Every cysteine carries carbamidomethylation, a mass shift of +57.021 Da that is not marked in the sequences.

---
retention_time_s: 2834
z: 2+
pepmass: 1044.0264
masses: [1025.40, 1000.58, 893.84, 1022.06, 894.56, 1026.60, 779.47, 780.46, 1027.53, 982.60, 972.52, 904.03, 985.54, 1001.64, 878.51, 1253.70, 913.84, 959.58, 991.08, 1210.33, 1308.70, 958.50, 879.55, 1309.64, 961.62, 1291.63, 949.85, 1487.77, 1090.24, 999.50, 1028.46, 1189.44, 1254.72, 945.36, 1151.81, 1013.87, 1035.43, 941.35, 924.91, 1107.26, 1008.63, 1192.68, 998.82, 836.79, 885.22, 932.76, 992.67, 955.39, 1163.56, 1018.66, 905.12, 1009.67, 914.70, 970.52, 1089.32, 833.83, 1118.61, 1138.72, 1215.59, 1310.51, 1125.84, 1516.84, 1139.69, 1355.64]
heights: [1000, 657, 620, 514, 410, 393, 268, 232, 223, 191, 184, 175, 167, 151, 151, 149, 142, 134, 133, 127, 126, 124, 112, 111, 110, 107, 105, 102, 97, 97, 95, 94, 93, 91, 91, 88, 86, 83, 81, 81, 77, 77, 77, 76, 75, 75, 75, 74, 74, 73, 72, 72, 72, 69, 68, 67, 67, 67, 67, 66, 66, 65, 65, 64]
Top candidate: ATEPTTSFNLFVGNLNFSK
Estimated probability: 50%
Runners-up: none
Neutral mass: 2086.038 Da
Marked peaks:
779.47 y7
878.51 y8 +V
1025.40 y9 +F
1138.72 y10 +L
893.84 y16(2+)
1308.70 b12
1192.68 b11-NH3
1291.63 b12-NH3
1026.60 y9 13C
1309.64 b12 13C

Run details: The sample material stems from Equus caballus. Cleaved with trypsin. For these measurements the instrument was Orbitrap Fusion. The fragment scans are low resolution (about ±0.5 m/z).